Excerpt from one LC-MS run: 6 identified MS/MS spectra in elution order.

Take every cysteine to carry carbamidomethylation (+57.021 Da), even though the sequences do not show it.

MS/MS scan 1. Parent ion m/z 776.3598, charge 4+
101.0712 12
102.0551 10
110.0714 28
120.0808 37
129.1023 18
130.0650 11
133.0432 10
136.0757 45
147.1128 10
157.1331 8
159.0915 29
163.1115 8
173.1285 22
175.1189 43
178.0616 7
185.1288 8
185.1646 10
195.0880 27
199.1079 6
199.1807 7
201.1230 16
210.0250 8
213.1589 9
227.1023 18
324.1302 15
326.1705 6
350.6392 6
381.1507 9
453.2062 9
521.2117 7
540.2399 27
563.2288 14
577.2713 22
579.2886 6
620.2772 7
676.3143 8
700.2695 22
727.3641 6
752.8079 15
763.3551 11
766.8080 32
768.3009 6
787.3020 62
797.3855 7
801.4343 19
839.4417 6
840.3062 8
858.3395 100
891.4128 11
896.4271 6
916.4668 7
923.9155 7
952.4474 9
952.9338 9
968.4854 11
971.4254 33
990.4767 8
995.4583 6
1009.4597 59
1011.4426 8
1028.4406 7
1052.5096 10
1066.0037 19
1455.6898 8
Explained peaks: 101.0712 [immonium Q], 102.0551 [immonium E], 110.0714 [immonium H], 133.0432 [immonium C(cam)], 136.0757 [immonium Y], 157.1331 [internal LA-CO], 159.0915 [immonium W], 175.1189 [y1], 185.1288 [internal LA], 195.0880 [b2], 324.1302 [b3], 350.6392 [y5²⁺], 381.1507 [b4], 453.2062 [y3], 540.2399 [y4], 563.2288 [internal PMYGN], 577.2713 [b6], 676.3143 [internal PMYGNI], 700.2695 [y5], 763.3551 [b7], 787.3020 [y6], 858.3395 [y7], 891.4128 [b8], 971.4254 [y8], 990.4767 [b9], 1009.4597 [b18²⁺], 1066.0037 [b19²⁺], 1455.6898 [b13]
Top candidate: GHEGPVWQVAWAHPMYGNILASCSYDR as its M+1 isotope
Estimated confidence: 0.90
Calculated mass: 3100.4072 Da
Bonds covered: 16 of 26
Observed mass: 3101.410 Da (M+1 peak)

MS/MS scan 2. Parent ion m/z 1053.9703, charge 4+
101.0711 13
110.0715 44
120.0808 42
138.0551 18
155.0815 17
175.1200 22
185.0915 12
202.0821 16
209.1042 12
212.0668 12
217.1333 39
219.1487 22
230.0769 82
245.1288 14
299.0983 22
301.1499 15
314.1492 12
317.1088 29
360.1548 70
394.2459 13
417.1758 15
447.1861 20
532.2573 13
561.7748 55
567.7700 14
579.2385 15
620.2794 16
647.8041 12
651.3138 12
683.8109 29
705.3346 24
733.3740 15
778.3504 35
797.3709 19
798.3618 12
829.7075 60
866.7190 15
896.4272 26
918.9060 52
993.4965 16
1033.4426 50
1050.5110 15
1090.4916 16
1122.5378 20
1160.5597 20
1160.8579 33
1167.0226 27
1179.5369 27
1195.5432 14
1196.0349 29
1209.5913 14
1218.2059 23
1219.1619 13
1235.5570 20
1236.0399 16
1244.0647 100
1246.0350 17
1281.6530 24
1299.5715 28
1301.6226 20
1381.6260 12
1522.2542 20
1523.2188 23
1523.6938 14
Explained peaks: 101.0711 [immonium Q], 110.0715 [immonium H], 120.0808 [immonium F], 155.0815 [internal GP], 175.1200 [y1], 185.0915 [internal SP], 202.0821 [a2], 209.1042 [internal AH], 212.0668 [b2-H2O], 217.1333 [internal PF-CO], 230.0769 [b2], 245.1288 [internal PF], 299.0983 [b3-H2O], 317.1088 [b3], 360.1548 [internal PFD], 417.1758 [internal PFDG], 447.1861 [internal SPFD], 561.7748 [y8²⁺], 651.3138 [y5], 683.8109 [y10²⁺], 778.3504 [y20³⁺], 829.7075 [y22³⁺], 918.9060 [y14²⁺], 993.4965 [y7], 1033.4426 [y17²⁺], 1122.5378 [y8], 1167.0226 [y20²⁺], 1179.5369 [y33³⁺], 1195.5432 [y21²⁺], 1196.0349 [y21²⁺+i], 1235.5570 [y22-NH3²⁺], 1244.0647 [y22²⁺], 1299.5715 [y23-NH3²⁺], 1381.6260 [y24²⁺]
Top candidate: DNSPFDGPGGNLAHAFQPGPGIGGDAHFDEDERWTNNFR as its M+1 isotope
Estimated confidence: 0.85
Calculated mass: 4210.8542 Da
Bonds covered: 14 of 38
Observed mass: 4211.852 Da (M+1 peak)

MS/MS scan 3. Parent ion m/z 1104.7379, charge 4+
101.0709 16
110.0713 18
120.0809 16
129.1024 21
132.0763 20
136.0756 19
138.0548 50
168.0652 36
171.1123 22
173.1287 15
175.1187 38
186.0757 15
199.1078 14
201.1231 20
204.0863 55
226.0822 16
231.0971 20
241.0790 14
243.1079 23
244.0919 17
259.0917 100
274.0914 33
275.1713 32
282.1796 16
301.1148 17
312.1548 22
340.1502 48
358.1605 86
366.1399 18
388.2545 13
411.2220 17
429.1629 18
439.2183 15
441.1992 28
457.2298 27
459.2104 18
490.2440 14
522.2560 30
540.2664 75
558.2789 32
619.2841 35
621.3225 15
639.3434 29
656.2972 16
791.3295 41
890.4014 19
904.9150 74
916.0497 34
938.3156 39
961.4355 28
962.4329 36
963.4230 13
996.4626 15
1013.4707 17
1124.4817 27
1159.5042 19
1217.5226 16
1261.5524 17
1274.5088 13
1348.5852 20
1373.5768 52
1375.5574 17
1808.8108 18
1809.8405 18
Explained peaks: 101.0709 [immonium Q], 110.0713 [immonium H], 120.0809 [immonium F], 136.0756 [immonium Y], 171.1123 [internal GL], 173.1287 [internal VT-CO], 175.1187 [y1], 199.1078 [internal PT], 201.1231 [internal VT], 226.0822 [internal NE-H2O], 231.0971 [a2], 241.0790 [b2-H2O], 243.1079 [internal NQ], 244.0919 [internal NE], 259.0917 [b2], 301.1148 [internal NEG], 340.1502 [b3-H2O], 358.1605 [b3], 429.1629 [internal PTDD], 439.2183 [b4-H2O], 457.2298 [b4], 490.2440 [y3], 540.2664 [b5-H2O], 558.2789 [b5], 619.2841 [y4], 639.3434 [b6-H2O], 791.3295 [y6], 890.4014 [y7], 904.9150 [y15²⁺], 916.0497 [y23³⁺], 961.4355 [y8], 962.4329 [y16²⁺], 1124.4817 [y9], 1159.5042 [y19²⁺], 1261.5524 [y10], 1274.5088 [y21²⁺], 1348.5852 [y11], 1373.5768 [y23²⁺], 1808.8108 [y15]
Top candidate: EEVVTVGNSVNEGLNQPTDDSCFDPYTVSHYAVGDEWER as its M+1 isotope
Estimated confidence: 0.85
Calculated mass: 4413.9244 Da
Bonds covered: 18 of 38
Observed mass: 4414.922 Da (M+1 peak)

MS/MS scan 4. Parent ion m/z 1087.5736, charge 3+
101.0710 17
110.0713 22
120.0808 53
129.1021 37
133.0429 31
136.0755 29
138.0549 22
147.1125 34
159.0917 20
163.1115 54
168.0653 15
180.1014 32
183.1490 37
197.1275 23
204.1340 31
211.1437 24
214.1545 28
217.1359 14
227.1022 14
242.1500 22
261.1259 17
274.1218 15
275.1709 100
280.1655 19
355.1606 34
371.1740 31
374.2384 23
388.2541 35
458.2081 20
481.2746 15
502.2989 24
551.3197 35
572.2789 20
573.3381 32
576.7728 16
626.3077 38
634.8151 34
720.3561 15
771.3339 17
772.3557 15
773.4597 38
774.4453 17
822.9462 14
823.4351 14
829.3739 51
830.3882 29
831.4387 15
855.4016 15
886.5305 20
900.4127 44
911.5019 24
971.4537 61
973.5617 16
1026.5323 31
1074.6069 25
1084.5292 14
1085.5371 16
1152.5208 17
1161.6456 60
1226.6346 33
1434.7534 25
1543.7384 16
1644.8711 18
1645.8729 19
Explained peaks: 101.0710 [a1], 120.0808 [immonium F], 129.1021 [y1-H2O], 133.0429 [immonium C(cam)], 147.1125 [y1], 214.1545 [a2], 242.1500 [b2], 275.1709 [y3], 371.1740 [internal PIC], 374.2384 [y4], 458.2081 [internal SPIC], 481.2746 [internal PLGNV], 502.2989 [y5], 573.3381 [y6], 576.7728 [b10-NH3²⁺], 626.3077 [b11-NH3²⁺], 634.8151 [b11²⁺], 771.3339 [b6-NH3], 773.4597 [y8], 822.9462 [y16²⁺], 886.5305 [y9], 973.5617 [y10], 1074.6069 [y11], 1084.5292 [b19-H2O²⁺], 1152.5208 [b10-NH3], 1161.6456 [y12], 1434.7534 [y14], 1644.8711 [y16], 1645.8729 [y16+i]
Top candidate: QLCEKEPLGNVLFSPICLSTSLSLAQVGAK as its M+1 isotope
Estimated confidence: 0.90
Calculated mass: 3258.6992 Da
Bonds covered: 14 of 29
Observed mass: 3259.699 Da (M+1 peak)

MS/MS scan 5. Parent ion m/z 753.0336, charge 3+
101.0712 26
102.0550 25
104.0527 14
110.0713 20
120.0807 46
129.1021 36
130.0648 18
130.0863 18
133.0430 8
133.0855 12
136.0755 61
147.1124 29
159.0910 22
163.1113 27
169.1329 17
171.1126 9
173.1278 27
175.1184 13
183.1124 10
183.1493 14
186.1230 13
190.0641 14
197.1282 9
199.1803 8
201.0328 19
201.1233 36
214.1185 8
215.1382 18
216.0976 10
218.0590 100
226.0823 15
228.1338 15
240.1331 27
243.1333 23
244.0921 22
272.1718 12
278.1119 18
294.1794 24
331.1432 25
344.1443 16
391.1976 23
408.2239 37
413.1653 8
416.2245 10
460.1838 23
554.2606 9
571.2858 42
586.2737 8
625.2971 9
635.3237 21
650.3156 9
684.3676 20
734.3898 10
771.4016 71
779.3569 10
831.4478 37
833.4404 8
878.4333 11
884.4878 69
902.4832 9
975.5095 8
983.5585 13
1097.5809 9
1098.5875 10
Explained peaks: 102.0550 [immonium E], 120.0807 [immonium F], 129.1021 [y1-H2O], 130.0863 [y1-NH3], 133.0430 [immonium C(cam)], 136.0755 [immonium Y], 147.1124 [y1], 173.1278 [internal LS-CO], 183.1124 [internal LS-H2O], 186.1230 [internal NV-CO], 190.0641 [a2], 201.1233 [internal LS], 214.1185 [internal NV], 215.1382 [internal IE-CO], 216.0976 [internal NE-CO], 218.0590 [b2], 226.0823 [internal NE-H2O], 228.1338 [internal LN], 243.1333 [internal IE], 244.0921 [internal NE], 278.1119 [internal YN], 294.1794 [y2], 331.1432 [b3], 344.1443 [internal LDD], 391.1976 [y3-NH3], 408.2239 [y3], 460.1838 [b4], 554.2606 [y4-NH3], 571.2858 [y4], 684.3676 [y5], 771.4016 [y6], 884.4878 [y7], 983.5585 [y8]
Top candidate: GCIELDDLNENVLSLYNFK as its M+1 isotope
Estimated confidence: 0.90
Calculated mass: 2255.0780 Da
Bonds covered: 11 of 18
Observed mass: 2256.079 Da (M+1 peak)

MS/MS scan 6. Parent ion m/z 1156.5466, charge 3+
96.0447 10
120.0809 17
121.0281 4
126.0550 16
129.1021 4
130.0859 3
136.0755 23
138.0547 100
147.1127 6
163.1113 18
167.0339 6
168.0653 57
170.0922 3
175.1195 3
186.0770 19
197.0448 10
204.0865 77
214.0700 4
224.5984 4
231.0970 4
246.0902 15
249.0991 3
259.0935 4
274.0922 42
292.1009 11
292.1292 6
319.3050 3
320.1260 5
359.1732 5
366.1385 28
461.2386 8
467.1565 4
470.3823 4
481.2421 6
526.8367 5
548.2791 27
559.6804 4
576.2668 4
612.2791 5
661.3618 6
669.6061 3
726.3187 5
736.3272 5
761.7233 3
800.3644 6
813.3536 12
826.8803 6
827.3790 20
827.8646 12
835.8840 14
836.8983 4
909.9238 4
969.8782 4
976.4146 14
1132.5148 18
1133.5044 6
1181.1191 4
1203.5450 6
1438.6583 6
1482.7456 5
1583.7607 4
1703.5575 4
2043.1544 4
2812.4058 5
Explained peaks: 120.0809 [immonium F], 129.1021 [y1-H2O], 130.0859 [y1-NH3], 136.0755 [immonium Y], 147.1127 [y1], 249.0991 [b2-NH3], 461.2386 [b9²⁺], 481.2421 [y4], 612.2791 [y5], 726.3187 [y6], 736.3272 [b13²⁺], 800.3644 [b14²⁺], 813.3536 [y7], 826.8803 [b15-H2O²⁺], 827.3790 [b15-NH3²⁺], 835.8840 [b15²⁺], 976.4146 [y8], 1132.5148 [y10], 1203.5450 [y11]
Top candidate: QHALAEGLTEEEYQAFLVYAAGVYSNMGNYK as its M+1 isotope
Estimated confidence: 0.90
Calculated mass: 3465.6187 Da
Bonds covered: 12 of 30
Observed mass: 3466.618 Da (M+1 peak)

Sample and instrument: The sample comes from Homo sapiens. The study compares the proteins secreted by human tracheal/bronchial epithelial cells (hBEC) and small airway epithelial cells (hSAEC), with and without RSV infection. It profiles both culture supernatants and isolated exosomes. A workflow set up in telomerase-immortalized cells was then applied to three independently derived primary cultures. The digest was prepared with trypsin. Which fragmentation method? HCD.